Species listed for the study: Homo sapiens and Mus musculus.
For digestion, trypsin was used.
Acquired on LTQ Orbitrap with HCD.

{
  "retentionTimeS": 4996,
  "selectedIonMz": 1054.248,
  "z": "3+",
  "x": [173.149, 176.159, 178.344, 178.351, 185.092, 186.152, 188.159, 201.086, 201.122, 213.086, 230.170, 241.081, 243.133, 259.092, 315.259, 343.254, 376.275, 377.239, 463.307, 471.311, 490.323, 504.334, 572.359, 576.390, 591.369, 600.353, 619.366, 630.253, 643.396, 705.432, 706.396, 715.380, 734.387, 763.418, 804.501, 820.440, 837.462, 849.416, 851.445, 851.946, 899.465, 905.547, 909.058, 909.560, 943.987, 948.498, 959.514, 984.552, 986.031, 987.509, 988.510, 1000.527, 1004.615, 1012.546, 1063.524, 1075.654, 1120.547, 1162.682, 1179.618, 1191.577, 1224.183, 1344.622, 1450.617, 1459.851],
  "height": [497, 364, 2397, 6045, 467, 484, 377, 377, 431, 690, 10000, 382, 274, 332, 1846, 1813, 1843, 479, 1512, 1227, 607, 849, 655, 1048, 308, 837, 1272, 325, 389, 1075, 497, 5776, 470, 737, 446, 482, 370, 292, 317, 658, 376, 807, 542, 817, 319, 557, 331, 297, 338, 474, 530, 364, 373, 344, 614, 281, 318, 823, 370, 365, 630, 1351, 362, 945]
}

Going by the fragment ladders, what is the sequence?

The neutral mass of the precursor (m/z 1054.248, 3+) is 3159.722 Da.

Start at 19.018 (water plus a proton) and follow the y series from the C-terminus:
y1 376.275: +357.257 = K(+229.16)
y2 463.307: +87.032 = S
y3 576.390: +113.083 = L/I
y4 705.432: +129.042 = E
y5 804.501: +99.069 = V
y6 905.547: +101.046 = T
y7 1004.615: +99.068 = V
y8 1075.654: +71.039 = A
y9 1162.682: +87.028 = S
y(n) 1459.851: +297.169 = a stretch of undetermined residues
Going from the last y ion to the whole peptide (MH+): 1700.88 = a stretch of undetermined residues

b ladder from the N-terminus, baseline proton = 1.007:
b1 343.254: +342.247 = L/I with the terminal +229.16
b2 471.311: +128.057 = Q
b3 600.353: +129.042 = E
b4 715.380: +115.027 = D
b6 899.465: +184.085 = possibly P + S (order not shown)
b7 1012.546: +113.081 = L/I
b(n) 1344.622: +332.076 = a stretch of undetermined residues

Given the precursor mass, the b ion at 1344.622 and the y ion at 1459.851 break bonds that are 357.26 apart: K(+229.16)

These steps get as far as [+229.1629]-LQED(184.085 Da)L(332.076 Da)K[+229.1629](297.169 Da)SAVTVELSK[+229.1629], leaving the gaps open. Read L as L or I.

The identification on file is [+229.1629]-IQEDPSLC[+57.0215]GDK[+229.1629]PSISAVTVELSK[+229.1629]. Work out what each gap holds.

PS weighs 184.085, for the gap of 184.085.
C[+57.0215]GD weighs 332.079, for the gap of 332.076.
PSI weighs 297.169, for the gap of 297.169.
Whole peptide: calculated 3159.731 Da, measured 3159.722.

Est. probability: 99%
Annotated peaks: 230.17 -> whole tag; 715.38 -> b4; 315.26 -> a1; 376.28 -> y1; 343.25 -> b1; 463.31 -> y2; 1344.62 -> b10; 471.31 -> b2; 705.43 -> y4; 576.39 -> y3; 1459.85 -> y12; 600.35 -> b3; 1162.68 -> y9; 909.56 -> y13^2+ isotope; 905.55 -> y6; 572.36 -> a3; 909.06 -> y13^2+; 804.50 -> y5; 899.47 -> b6; 1004.62 -> y7; 1012.55 -> b7; 630.25 -> internal PSLC[+57.0215]GD; 851.45 -> b11^2+; 984.55 -> a7; 1075.65 -> y8